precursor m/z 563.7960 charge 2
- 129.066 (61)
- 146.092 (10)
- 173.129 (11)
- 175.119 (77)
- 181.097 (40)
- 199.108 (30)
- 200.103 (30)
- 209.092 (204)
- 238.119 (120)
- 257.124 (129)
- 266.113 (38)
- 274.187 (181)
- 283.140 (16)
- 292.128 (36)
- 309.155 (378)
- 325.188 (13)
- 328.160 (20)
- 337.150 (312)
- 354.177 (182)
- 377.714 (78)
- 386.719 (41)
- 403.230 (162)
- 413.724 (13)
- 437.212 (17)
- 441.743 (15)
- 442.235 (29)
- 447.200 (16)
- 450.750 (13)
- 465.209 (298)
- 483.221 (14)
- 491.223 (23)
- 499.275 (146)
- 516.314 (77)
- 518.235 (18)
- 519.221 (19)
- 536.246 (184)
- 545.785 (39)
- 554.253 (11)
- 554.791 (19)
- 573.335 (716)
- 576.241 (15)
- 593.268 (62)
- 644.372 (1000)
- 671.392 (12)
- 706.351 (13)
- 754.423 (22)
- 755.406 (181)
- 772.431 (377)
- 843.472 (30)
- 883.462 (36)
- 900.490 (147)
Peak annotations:
175.119	y1 +R
274.187	y2 +V
403.230	y3 +E
516.314	y4 +L
573.335	y5 +G
644.372	y6 +A
772.431	y7 +Q
386.719	y7(2+)
843.472	y8 +A
900.490	y9 +G
450.750	y9(2+)
499.275	y10(2+) +P
483.221	b5
554.253	b6 +A
754.423	y7-H2O
755.406	y7-NH3
377.714	y7-H2O(2+)
413.724	y8-NH3(2+)
883.462	y9-NH3
441.743	y9-H2O(2+)
442.235	y9-NH3(2+)
209.092	b2-H2O
266.113	b3-H2O
337.150	b4-H2O
465.209	b5-H2O
536.246	b6-H2O
593.268	b7-H2O
706.351	b8-H2O
199.108	a2
554.791	precursor-H2O(2+)
129.066	int(GA)
200.103	int(AQ)
257.124	int(GAQ)
328.160	int(GAQA)
354.177	int(PGAQ)
Match: EPGAQAGLEVR (confident, 99%)
Molecular formula: C47H79N15O17; Mass error: -0.3 ppm; Measured neutral mass: 1125.577 Da; Order not shown by the fragments: none

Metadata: Recorded for this sample: run type: standard. Which fragmentation method? HCD. Sample: chemically synthesised peptides.